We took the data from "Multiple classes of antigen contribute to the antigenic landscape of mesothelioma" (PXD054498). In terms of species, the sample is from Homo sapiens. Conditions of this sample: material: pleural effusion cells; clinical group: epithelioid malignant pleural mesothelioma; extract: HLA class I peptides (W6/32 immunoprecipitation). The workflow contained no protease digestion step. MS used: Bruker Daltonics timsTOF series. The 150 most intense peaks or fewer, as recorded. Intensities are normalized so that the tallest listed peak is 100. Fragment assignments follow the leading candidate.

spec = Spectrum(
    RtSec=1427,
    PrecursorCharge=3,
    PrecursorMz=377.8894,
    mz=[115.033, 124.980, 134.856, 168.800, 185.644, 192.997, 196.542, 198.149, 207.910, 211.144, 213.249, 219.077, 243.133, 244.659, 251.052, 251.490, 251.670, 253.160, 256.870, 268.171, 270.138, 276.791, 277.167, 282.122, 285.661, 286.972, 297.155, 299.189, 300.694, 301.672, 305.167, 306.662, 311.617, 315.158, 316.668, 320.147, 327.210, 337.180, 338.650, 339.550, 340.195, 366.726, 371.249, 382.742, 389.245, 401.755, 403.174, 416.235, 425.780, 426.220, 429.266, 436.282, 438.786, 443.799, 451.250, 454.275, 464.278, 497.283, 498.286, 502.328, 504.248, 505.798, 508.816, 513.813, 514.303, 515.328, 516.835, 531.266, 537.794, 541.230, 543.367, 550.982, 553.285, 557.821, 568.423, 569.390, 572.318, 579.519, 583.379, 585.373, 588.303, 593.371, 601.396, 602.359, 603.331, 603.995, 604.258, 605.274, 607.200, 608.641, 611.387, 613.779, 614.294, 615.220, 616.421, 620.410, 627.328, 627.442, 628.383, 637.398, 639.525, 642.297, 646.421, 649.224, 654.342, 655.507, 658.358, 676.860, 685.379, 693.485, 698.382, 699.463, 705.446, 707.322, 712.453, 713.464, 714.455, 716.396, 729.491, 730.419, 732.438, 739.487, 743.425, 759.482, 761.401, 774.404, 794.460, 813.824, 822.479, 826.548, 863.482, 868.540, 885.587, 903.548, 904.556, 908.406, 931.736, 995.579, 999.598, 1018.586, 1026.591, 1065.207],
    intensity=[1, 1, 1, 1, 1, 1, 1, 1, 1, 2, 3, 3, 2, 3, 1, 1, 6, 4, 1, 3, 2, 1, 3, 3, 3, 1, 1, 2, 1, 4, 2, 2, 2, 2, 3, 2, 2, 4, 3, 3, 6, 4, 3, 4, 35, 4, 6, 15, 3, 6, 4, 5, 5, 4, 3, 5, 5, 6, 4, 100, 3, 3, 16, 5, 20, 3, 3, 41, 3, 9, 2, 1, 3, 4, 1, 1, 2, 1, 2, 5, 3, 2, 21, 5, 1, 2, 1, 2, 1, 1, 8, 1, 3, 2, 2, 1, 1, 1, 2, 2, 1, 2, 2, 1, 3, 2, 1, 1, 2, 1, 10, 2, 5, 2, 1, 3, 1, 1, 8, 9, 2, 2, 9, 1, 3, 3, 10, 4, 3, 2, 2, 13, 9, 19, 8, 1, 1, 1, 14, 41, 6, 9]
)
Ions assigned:
mz,ion
389.245,y3
502.328,y4
251.670,y4^2
601.396,y5
729.491,y6
885.587,y7
508.816,y8^2
339.550,y8^3
403.174,b3
531.266,b4
743.425,b6
583.379,y5-H2O
712.453,y6-NH3
999.598,y8-NH3
306.662,b5-H2O^2
219.077,a2
416.235,internal MRK
Suggested sequence: DMRKVLRTL
Certainty: 99%
Mods: none
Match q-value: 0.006
Protein match: Phospholipid-transporting ATPase ABCA1 (ABCA1, O95477)
Position in protein: 124-132
Order taken from the database: R7-L9